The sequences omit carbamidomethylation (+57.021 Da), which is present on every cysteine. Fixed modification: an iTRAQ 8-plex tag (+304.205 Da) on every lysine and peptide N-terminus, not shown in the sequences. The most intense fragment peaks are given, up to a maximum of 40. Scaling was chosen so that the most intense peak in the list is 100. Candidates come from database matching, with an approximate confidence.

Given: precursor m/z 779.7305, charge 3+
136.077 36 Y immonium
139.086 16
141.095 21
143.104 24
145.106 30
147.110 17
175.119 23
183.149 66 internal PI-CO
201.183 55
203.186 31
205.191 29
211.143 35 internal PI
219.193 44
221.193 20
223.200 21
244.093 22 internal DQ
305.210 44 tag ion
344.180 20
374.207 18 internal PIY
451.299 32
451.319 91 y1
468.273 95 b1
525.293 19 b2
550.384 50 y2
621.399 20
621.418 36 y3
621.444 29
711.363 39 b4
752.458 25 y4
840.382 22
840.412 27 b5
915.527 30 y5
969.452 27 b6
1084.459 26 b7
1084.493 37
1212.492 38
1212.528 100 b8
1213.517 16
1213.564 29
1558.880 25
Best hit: YGGEEEDQPIYMAVK (99%)
Modified residues: only the fixed ones; Elemental formula: C90[13C]14H161N23[15N]2O33S; Calculated monoisotopic mass: 2336.1820 Da; Mass error: -5.3 ppm; Share of listed intensity explained: 57%; Cleavages seen: 12 of 14; Protein: Cytochrome b5 heme-binding domain-containing protein (NENF, A0ABI7W6X1); Location: 57-71; Neutral mass: 2336.170 Da

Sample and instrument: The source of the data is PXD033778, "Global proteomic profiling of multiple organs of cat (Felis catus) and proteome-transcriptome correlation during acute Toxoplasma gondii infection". Sample organism: Felis catus. Cats were orally infected with Toxoplasma gondii PRU cysts or given PBS, and six organs were harvested on day 7 post-infection. iTRAQ 8-plex proteomics compared infected and control cats in each organ. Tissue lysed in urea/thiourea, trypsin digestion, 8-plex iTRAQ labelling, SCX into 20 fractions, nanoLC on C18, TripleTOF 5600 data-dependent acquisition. Experimental condition: time: 7 days post-infection. For digestion, trypsin was used. Tandem mass spectra were obtained on TripleTOF 5600.